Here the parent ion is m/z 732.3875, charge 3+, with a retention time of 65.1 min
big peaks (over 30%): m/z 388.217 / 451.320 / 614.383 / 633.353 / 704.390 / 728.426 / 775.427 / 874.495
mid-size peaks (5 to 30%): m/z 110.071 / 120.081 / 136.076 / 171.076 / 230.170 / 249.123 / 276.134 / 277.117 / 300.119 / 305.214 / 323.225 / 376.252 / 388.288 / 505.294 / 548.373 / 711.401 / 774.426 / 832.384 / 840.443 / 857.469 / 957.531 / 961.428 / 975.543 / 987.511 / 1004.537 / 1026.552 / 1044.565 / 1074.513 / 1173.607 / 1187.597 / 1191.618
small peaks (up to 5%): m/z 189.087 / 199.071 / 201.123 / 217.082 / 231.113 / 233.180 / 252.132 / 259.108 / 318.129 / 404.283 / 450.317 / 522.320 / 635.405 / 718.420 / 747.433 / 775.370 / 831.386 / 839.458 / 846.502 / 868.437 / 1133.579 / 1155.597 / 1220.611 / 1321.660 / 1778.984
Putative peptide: (tmtpro)-AEQAAVTSEFENYK(tmtpro) (confidence 0.99)
Modifications: a TMTpro tag on the N-terminus and a TMTpro tag on K14
Molecular formula: C85[13C]14H153N19[15N]4O32
Mass error: +0.2 ppm
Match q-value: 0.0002
Source protein: GRIP and coiled-coil domain-containing protein 2 (Gcc2, D3ZZL9)
Organism: Rattus norvegicus
Labelled peaks: 775.427 (b5) | 704.390 (b4) | 451.320 (y1) | 874.495 (b6) | 633.353 (b3) | 728.426 (y3) | 614.383 (y2) | 120.081 (immonium F) | 975.543 (b7) | 857.469 (y4) | 1004.537 (y5) | 505.294 (b2) | 136.076 (immonium Y) | 305.214 (whole tag) | 957.531 (b7-H2O) | 1044.565 (b8-H2O) | 1173.607 (b9-H2O) | 277.117 (int EF) | 376.252 (b1) | 1191.618 (b9) | 711.401 (y3-NH3) | 840.443 (y4-NH3) | 171.076 (int TS-H2O) | 300.119 (int TSE-H2O) | 987.511 (y5-NH3) | 249.123 (int EF-CO) | 217.082 (int SE) | 839.458 (y4-H2O) | 747.433 (a5) | 846.502 (a6) | 1220.611 (y7) | 201.123 (int VT) | 259.108 (int EF-H2O) | 1133.579 (y6) | 1321.660 (y8) | 199.071 (int SE-H2O) | 189.087 (int TS) | 318.129 (int TSE)

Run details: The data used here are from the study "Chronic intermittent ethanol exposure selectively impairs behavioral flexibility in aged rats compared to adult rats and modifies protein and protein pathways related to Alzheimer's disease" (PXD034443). The sample was prepared from Rattus norvegicus. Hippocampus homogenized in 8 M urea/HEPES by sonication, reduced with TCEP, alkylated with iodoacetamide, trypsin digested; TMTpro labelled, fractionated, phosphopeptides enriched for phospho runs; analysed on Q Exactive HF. Experimental condition: material: hippocampus; time: young adult (8 weeks old at start); tmt mix: ethanol gavage and water gavage rats; fraction: 17. Digestion: trypsin. Analysis was carried out on Q Exactive HF.